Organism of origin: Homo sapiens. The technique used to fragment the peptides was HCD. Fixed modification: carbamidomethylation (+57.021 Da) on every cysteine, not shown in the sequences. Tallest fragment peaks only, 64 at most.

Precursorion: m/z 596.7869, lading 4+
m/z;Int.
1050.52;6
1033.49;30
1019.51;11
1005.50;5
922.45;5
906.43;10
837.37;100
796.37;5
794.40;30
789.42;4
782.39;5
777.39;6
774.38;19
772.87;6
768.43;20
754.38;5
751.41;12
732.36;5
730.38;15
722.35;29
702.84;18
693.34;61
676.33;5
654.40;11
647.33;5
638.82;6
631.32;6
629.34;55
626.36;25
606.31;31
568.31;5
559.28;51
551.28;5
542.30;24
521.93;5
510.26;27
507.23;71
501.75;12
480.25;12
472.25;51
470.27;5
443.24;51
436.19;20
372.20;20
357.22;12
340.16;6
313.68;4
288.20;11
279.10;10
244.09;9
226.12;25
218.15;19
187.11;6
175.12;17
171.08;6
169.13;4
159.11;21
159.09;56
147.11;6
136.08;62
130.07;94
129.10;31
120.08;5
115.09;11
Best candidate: RTVDSYDPVKDQWTSVANM[Oxidation]R (99%)
Elemental formula: C101H158N30O35S | Precursor mass error: -1.7 ppm | Matched intensity: 65% | Backbone bonds with an ion: 13 of 19 | Protein match: Kelch-like protein 2 (KLHL2, O95198) | Protein positions: 368-387 | Observed mass: 2383.118 Da | Order not fixed by the main ion series: R1-V3, P8-V9, K10-D11, W13-T14, N18-M19
Peaks accounted for: 136.08 is imm Y, 159.09 is imm W, 159.11 is SV-CO internal, 175.12 is y1, 187.11 is SV internal, 244.09 is DQ internal, 279.10 is YD internal, 357.22 is b3, 372.20 is y3-CH4SO, 436.19 is y3, 443.24 is y4-CH4SO, 472.25 is b4, 507.23 is y4, 542.30 is y5-CH4SO, 559.28 is b5, 568.31 is PVKDQ internal, 606.31 is y5, 629.34 is y6-CH4SO, 638.82 is b11++, 676.33 is y11++, 693.34 is y6, 702.84 is b12++, 722.35 is b6, 730.38 is y7-CH4SO, 754.38 is PVKDQW internal, 774.38 is y13++, 837.37 is b7, 1005.50 is a9, 1033.49 is b9